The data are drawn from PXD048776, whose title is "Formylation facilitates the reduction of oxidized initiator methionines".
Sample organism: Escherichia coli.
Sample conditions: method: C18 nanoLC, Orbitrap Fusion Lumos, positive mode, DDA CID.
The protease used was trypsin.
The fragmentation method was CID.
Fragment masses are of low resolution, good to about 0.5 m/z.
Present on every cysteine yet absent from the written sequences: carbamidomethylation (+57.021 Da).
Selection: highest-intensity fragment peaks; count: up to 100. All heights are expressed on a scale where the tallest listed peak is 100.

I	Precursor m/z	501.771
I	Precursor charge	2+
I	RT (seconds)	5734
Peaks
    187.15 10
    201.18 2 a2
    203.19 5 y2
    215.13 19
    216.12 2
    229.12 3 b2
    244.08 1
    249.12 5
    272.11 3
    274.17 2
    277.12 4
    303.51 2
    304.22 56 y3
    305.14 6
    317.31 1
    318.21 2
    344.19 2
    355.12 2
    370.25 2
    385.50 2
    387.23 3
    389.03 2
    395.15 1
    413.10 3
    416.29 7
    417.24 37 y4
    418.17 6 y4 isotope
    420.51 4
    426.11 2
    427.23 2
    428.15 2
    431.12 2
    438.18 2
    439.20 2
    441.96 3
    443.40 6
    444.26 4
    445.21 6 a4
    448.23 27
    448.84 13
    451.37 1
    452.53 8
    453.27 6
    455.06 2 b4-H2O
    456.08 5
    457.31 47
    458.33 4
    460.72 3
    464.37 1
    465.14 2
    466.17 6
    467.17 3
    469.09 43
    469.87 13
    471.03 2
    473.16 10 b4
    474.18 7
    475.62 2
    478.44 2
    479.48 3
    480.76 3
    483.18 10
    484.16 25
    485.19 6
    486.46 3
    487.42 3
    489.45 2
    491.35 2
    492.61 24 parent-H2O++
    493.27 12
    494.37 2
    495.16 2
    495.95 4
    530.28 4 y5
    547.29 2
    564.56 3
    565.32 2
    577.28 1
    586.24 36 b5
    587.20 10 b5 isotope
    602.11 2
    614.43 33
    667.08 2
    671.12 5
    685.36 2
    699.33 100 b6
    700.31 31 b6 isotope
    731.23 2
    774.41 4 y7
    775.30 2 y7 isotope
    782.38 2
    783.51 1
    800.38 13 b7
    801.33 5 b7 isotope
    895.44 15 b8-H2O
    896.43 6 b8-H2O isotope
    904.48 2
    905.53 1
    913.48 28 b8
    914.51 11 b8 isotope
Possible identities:
1. DLDEIITIA	99%
Elemental formula: C44H75N9O17 | Calculated monoisotopic mass: 1001.5281 Da | Intensity explained: 49% | Cleavages seen: 6 of 8 | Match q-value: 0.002 | Termini: one end was not made by the enzyme